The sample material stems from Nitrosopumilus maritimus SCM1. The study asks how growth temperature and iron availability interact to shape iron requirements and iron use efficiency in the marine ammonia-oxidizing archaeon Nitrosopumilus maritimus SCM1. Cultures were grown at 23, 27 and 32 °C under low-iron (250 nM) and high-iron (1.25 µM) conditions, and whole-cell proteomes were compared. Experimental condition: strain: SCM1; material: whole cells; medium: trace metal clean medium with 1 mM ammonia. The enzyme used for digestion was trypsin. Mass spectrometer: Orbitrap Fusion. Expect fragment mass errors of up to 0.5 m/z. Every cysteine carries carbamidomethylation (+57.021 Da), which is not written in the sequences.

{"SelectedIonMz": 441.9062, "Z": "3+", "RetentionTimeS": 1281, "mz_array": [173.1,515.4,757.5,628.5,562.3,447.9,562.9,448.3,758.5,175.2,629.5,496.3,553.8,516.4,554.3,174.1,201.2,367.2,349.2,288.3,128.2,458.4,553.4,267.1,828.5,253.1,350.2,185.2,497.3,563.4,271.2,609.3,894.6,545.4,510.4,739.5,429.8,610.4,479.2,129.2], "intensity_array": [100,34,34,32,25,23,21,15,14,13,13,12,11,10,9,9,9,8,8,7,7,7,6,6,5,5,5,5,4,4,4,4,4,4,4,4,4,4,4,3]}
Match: SINDHELGGIIR 0.99
PTMs: none | Elemental formula: C56H94N18O19 | Calculated mass: 1322.6943 Da | Error: +1.9 ppm | Bond coverage: 8 of 11 | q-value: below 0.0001 | From protein: Radical SAM domain protein (Nmar_0115, A9A154) | Species: Nitrosopumilus maritimus | Observed mass: 1322.697 Da | Order not fixed by the main ion series: S1-I2, N3-D4, G9-I10
Ion assignments: y1+ +R (175.2), y2+ +I (288.3), y4+ +GI (458.4), y5+ +G (515.4), y6+ +L (628.5), y7+ +E (757.5), y8+ +H (894.6), y8++ (447.9), y10++ +ND (562.3), b2+ +SI (201.2), y2-NH3+ (271.2), y7-H2O+ (739.5), y9-H2O++ (496.3), y10-H2O++ (553.4), a2+ (173.1), y5+ iso1 (516.4), y6+ iso1 (629.5), y7+ iso1 (758.5)